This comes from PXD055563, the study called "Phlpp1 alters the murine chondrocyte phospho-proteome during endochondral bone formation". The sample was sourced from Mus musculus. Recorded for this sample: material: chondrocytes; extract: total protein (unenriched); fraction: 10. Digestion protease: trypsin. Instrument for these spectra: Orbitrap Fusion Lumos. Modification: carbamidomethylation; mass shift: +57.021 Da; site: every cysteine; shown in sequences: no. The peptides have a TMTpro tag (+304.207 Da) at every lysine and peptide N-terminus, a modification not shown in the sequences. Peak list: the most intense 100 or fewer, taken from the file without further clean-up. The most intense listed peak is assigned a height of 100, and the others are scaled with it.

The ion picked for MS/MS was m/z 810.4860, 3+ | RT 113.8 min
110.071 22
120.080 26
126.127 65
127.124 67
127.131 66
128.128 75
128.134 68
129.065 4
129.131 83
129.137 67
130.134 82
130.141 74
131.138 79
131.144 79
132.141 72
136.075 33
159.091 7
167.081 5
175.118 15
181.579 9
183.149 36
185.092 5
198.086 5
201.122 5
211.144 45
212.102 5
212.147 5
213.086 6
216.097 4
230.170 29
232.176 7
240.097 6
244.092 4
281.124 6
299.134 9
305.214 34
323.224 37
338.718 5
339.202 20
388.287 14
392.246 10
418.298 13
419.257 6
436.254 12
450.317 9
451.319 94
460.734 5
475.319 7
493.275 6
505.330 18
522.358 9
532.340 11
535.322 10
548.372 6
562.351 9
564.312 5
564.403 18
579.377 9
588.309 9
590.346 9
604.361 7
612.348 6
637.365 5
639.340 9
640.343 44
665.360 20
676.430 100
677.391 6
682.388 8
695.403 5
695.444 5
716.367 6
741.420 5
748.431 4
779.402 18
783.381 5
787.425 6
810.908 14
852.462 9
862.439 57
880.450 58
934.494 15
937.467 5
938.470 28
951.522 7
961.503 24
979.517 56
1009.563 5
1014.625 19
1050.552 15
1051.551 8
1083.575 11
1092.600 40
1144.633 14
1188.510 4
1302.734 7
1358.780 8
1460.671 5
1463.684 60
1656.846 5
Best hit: SLCNTVIPIIPLQPQK, probability 99%
Calculated mass: 2428.4373 Da | Matched intensity: 65% | Source protein: E3 ubiquitin-protein ligase UBR1 (Ubr1, O70481) | Protein positions: 1205-1220
Annotation:
tag reporter 126.127
tag reporter 127.124
tag reporter 127.131
tag reporter 128.128
tag reporter 128.134
tag reporter 129.131
tag reporter 129.137
tag reporter 130.134
tag reporter 130.141
tag reporter 131.138
tag reporter 131.144
tag reporter 132.141
whole tag 305.214
y3++ 338.718
PLQ internal 339.202
b1 392.246
PLQP internal 436.254
y1 451.319
b2 505.330
y2-NH3 562.351
PLQPQ internal 564.312
y2 579.377
a3 637.365
b3 665.360
y3 676.430
b4 779.402
b5-H2O 862.439
b5 880.450
a6 951.522
b6-H2O 961.503
b6 979.517
y6 1014.625
b7 1092.600
b9 1302.734
Apparently also in the isolation window: MGFPSNIVDSAAENMIK (3+), giving b2 493.275, y2 564.403, b3 640.343, y3 695.444, b6 938.470, y6 1009.563, b7 1051.551